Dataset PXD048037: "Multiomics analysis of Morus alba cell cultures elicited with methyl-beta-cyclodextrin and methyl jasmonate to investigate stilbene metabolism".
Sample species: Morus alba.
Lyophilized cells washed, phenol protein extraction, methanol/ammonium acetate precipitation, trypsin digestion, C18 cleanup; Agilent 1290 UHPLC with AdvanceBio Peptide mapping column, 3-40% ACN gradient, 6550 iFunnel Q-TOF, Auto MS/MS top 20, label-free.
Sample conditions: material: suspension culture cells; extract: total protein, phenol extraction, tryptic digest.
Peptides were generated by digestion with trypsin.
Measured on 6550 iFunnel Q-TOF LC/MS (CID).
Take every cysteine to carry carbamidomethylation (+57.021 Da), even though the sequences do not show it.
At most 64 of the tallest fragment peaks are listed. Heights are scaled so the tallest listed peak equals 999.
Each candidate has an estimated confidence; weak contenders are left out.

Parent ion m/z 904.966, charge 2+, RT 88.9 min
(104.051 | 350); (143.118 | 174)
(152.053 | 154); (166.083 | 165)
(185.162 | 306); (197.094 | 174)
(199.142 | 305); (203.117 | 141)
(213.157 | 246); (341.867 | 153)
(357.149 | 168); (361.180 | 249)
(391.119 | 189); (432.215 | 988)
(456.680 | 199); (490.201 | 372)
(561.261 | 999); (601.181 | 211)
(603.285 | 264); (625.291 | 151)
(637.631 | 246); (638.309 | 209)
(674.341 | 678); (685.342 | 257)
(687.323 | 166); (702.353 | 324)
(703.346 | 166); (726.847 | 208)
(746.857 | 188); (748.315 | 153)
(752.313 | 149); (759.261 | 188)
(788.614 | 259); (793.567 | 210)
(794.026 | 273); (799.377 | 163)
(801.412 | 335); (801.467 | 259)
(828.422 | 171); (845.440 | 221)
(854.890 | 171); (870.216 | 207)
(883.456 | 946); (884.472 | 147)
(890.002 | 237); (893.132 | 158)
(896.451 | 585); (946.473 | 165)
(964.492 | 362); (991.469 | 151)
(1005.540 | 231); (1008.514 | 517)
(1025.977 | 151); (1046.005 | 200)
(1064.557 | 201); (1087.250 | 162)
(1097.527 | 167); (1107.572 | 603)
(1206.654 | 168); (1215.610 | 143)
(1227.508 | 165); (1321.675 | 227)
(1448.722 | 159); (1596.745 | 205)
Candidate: VLSGMDVVYK(carb)IEAEGR, very likely, 90%
Elemental formula: C78H129N21O26S | Calculated mass: 1807.9138 Da | Intensity explained: 52% | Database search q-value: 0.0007 | Observed mass: 1807.917 Da | Order not fixed by the main ion series: V1-L2, S3-G4, E14-R16
Explained peaks:
| m/z | ion |
|---|---|
| 104.051 | M immonium |
| 185.162 | a2 |
| 199.142 | internal VV |
| 213.157 | b2 |
| 361.180 | y3 |
| 432.215 | y4 |
| 561.261 | y5 |
| 603.285 | b6 |
| 674.341 | y6 |
| 702.353 | b7 |
| 726.847 | y12(2+) |
| 746.857 | y13-NH3(2+) |
| 801.412 | b8 |
| 828.422 | y7-NH3 |
| 845.440 | y7 |
| 896.451 | p-NH3(2+) |
| 946.473 | b9-H2O |
| 964.492 | b9 |
| 991.469 | y8-NH3 |
| 1008.514 | y8 |
| 1107.572 | y9 |
| 1206.654 | y10 |
| 1321.675 | y11 |
| 1448.722 | b13 |
| 1596.745 | y14 |